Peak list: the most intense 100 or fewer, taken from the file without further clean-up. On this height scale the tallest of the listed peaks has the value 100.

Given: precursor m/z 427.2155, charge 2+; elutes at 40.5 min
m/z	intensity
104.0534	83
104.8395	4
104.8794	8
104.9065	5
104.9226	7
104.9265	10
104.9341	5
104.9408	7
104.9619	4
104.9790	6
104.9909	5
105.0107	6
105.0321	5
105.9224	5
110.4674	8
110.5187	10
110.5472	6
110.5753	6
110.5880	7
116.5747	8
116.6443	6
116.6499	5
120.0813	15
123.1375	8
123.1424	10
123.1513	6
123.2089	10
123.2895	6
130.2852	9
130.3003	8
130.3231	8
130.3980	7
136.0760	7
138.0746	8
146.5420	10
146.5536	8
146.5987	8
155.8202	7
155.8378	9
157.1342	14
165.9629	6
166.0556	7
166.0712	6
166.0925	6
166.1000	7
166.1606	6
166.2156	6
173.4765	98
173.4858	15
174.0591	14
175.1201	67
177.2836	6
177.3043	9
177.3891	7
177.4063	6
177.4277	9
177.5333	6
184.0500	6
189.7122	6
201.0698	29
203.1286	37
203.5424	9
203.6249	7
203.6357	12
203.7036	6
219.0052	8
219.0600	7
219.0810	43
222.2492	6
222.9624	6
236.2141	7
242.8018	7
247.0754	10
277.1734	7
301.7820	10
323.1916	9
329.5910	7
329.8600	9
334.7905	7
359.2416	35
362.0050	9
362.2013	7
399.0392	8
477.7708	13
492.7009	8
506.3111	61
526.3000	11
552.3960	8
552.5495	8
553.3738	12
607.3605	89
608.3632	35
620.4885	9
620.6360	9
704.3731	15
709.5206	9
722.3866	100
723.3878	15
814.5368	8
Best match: MDTFAIR
Reliability: high, 98%
Mods: none; Chemical formula: C37H60N10O11S; Theoretical neutral mass: 852.4164 Da; Explained intensity: 41%; Backbone bonds with an ion: 5 of 6; Organism: Nitratidesulfovibrio vulgaris; Precursor neutral mass: 852.416 Da
Matched peaks: y6 = 722.39, y5 = 607.36, imm. M = 104.05, y1 = 175.12, y4 = 506.31, a2 = 219.08, y3 = 359.24, y5+i = 608.36, y6-H2O = 704.37, y6+i = 723.39, imm. F = 120.08, b2 = 247.08

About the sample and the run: The origin of the sample is Nitratidesulfovibrio vulgaris str. Hildenborough. Sample conditions: strain: Hildenborough DSM 644; material: whole cell pellet; treatment: no sulfamethoxazole; dose: 0 µM; medium: hydrogen, acetate, sulfate; time: day 31, late stationary phase; extract: tryptic digest of crude extract. Protease used: trypsin. Fragmentation was carried out by HCD, with Orbitrap Fusion as the instrument.